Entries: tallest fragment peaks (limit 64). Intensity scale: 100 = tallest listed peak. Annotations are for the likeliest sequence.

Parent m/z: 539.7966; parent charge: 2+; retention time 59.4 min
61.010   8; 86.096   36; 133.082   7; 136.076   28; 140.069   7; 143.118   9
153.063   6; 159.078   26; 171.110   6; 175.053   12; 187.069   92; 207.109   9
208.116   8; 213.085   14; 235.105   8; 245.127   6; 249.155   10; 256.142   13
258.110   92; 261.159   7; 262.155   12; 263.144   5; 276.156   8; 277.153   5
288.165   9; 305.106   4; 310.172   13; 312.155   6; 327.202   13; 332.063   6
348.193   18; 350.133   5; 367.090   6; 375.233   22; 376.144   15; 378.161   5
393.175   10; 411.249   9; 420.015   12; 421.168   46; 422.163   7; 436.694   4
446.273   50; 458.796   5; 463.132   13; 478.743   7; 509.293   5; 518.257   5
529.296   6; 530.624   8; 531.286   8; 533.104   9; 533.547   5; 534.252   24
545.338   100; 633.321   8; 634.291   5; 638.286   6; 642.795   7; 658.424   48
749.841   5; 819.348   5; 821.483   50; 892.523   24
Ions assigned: immonium L/I at 86.096 | immonium Y at 136.076 | int(VA-CO) at 143.118 | a2 at 159.078 | int(VA) at 171.110 | b2 at 187.069 | int(AY) at 235.105 | y2-NH3 at 245.127 | b3 at 258.110 | y2 at 262.155 | int(YI) at 277.153 | int(AYI) at 348.193 | y3 at 375.233 | a4 at 393.175 | y7 2+ at 411.249 | b4 at 421.168 | y4 at 446.273 | parent-NH3 2+ at 531.286 | b5 at 534.252 | y5 at 545.338 | b6 at 633.321 | y6 at 658.424 | y7 at 821.483 | y8 at 892.523
Best match: DAAYIVALSR (99%)
Theoretical neutral mass: 1077.5819 Da
From protein: Glutamate dehydrogenase (gdhA1, I3R6K7)
Protein's organism: Haloferax mediterranei
Measured neutral mass: 1077.579 Da
Stretches of unproven order: D1-A2, S9-R10

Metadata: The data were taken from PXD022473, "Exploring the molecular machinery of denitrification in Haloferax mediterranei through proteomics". Sampled organism(s): Haloferax mediterranei ATCC 33500. Sample details: strain: R-4 (ATCC 33500); material: membrane fraction (detergent micelles); genotype: wild type; treatment: anaerobic with 50 mM nitrate (denitrifying); time: 6 days anaerobic incubation; medium: 20% salt water with 0.5% yeast extract; extract: Triton X-100 solubilised membrane proteins; method: reversed-phase peptide LC, positive ESI QTOF, Auto MS/MS. Enzyme: trypsin. Fragmentation technique: CID.